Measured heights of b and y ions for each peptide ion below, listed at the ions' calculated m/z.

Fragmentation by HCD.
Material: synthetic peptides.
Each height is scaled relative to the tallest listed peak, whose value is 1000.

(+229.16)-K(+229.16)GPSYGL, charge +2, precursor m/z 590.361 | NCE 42
(132.102,100) [y1]
(189.123,140) [y2]
(352.187,90) [y3]
(414.771,1000) [b4^2]
(496.302,290) [b5^2]
(524.813,240) [b6^2]
(536.271,60) [y5]
(587.428,170) [b1]
(593.293,70) [y6]
(644.450,80) [b2]
(828.534,40) [b4]

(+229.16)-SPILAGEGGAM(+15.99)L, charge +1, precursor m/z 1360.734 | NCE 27
(279.137,20) [y2]
(317.202,220) [b1]
(464.217,30) [y5]
(527.339,380) [b3]
(593.260,20) [y6]
(640.423,630) [b4]
(650.281,100) [y7]
(711.460,1000) [b5]
(721.319,110) [y8]
(768.482,210) [b6]
(834.403,140) [y9]
(897.524,840) [b7]
(954.546,270) [b8]
(1011.567,250) [b9]
(1044.539,560) [y11]
(1082.604,590) [b10]
(1229.640,260) [b11]

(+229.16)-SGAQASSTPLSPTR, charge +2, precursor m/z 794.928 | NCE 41
(175.119,790) [y1]
(276.167,40) [y2]
(317.202,420) [b1]
(373.219,460) [y3]
(374.224,520) [b2]
(445.261,650) [b3]
(460.251,260) [y4]
(573.319,1000) [b4]
(644.357,560) [b5]
(670.388,590) [y6]
(731.389,490) [b6]
(771.436,130) [y7]
(818.421,470) [b7]
(858.468,170) [y8]
(919.468,590) [b8]
(945.500,310) [y9]
(1016.537,340) [y10]
(1129.605,110) [b10]
(1144.596,180) [y11]
(1215.633,90) [y12]
(1216.637,140) [b11]
(1272.654,270) [y13]

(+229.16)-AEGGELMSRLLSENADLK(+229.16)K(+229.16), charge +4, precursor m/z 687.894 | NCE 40
(301.207,185) [b1]
(367.270,54) [y2^2]
(376.276,370) [y1]
(423.812,1000) [y3^2]
(430.250,174) [b2]
(481.326,65) [y4^2]
(487.271,43) [b3]
(516.845,65) [y5^2]
(544.293,87) [b4]
(573.866,152) [y6^2]
(580.800,163) [b9^2]
(637.342,22) [b10^2]
(638.387,76) [y7^2]
(673.335,489) [b5]
(681.903,304) [y8^2]
(692.747,152) [y14^3]
(693.884,43) [b11^2]
(733.534,54) [y2]
(737.400,33) [b12^2]
(738.445,217) [y9^2]
(754.768,11) [y16^3]
(773.775,120) [y17^3]
(786.419,370) [b6]
(791.766,54) [b18^3]
(794.987,152) [y10^2]
(801.922,120) [b13^2]
(816.789,76) [y18^3]
(846.618,54) [y3]
(858.943,54) [b14^2]
(894.462,43) [b15^2]
(917.460,120) [b7]
(951.975,500) [b16^2]
(982.074,22) [y13^2]
(1004.492,33) [b8]
(1008.517,22) [b17^2]
(1131.648,11) [y16^2]
(1160.159,33) [y17^2]
(1224.680,33) [y18^2]
(1362.799,22) [y8]
(1902.943,11) [b16]

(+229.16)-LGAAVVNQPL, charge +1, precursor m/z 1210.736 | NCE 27
(229.155,20) [y2]
(343.254,50) [b1]
(357.213,10) [y3]
(400.276,20) [b2]
(471.313,60) [b3]
(542.350,200) [b4]
(641.418,450) [b5]
(740.487,460) [b6]
(854.530,300) [b7]
(868.489,20) [y9]
(982.588,1000) [b8]
(1079.641,20) [b9]

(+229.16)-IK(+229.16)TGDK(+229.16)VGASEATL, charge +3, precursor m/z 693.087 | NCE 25
(132.102,87) [y1]
(233.150,652) [y2]
(304.187,43) [y3]
(343.254,43) [b1]
(350.760,130) [b2^2]
(401.284,87) [b3^2]
(429.794,43) [b4^2]
(487.308,1000) [b5^2]
(665.937,130) [b6^2]
(715.471,174) [b7^2]
(779.500,174) [b9^2]
(823.016,43) [b10^2]
(868.004,43) [y13^2]
(887.538,304) [b11^2]
(923.056,522) [b12^2]
(973.580,174) [b13^2]
(1104.646,217) [y9]

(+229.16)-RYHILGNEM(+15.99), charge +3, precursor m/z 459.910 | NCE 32
(166.053,230) [y1]
(193.639,10) [b1^2]
(343.700,140) [b3^2]
(400.242,190) [b4^2]
(456.784,200) [b5^2]
(485.295,210) [b6^2]
(542.317,1000) [b7^2]
(549.335,10) [b2]
(606.838,340) [b8^2]
(686.394,80) [b3]
(799.478,30) [b4]
(969.583,10) [b6]
(1083.626,10) [b7]

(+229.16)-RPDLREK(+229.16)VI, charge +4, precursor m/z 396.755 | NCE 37
(132.102,150) [y1]
(193.639,230) [b1^2]
(231.170,110) [y2]
(242.166,10) [b2^2]
(289.850,50) [b5^3]
(299.679,1000) [b3^2]
(332.864,70) [b6^3]
(356.221,90) [b4^2]
(386.271,70) [b1]
(400.250,60) [y8^3]
(434.272,30) [b5^2]
(437.290,810) [y5^2]
(451.950,30) [b7^3]
(483.324,20) [b2]
(493.832,740) [y6^2]
(498.793,130) [b6^2]
(551.345,70) [y7^2]
(588.428,40) [y3]
(598.351,80) [b3]
(599.871,130) [y8^2]
(717.471,40) [y4]
(996.579,20) [b6]

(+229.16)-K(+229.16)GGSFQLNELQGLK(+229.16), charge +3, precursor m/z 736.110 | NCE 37
(294.218,20) [b1^2]
(322.728,10) [b2^2]
(351.239,10) [b3^2]
(376.276,510) [y1]
(394.266,10) [y5^2]
(394.755,90) [b4^2]
(468.289,160) [b5^2]
(489.360,140) [y2]
(532.319,1000) [b6^2]
(546.381,670) [y3]
(587.428,60) [b1]
(588.861,360) [b7^2]
(644.450,10) [b2]
(645.882,610) [b8^2]
(674.440,450) [y4]
(709.914,70) [y10^2]
(710.403,780) [b9^2]
(766.945,170) [b10^2]
(787.524,220) [y5]
(788.503,90) [b4]
(830.975,60) [b11^2]
(859.486,30) [b12^2]
(916.028,10) [b13^2]
(916.567,80) [y6]
(935.571,50) [b5]
(1030.609,100) [y7]
(1063.630,80) [b6]
(1143.693,30) [y8]
(1176.714,40) [b7]
(1290.757,20) [b8]
(1419.800,20) [b9]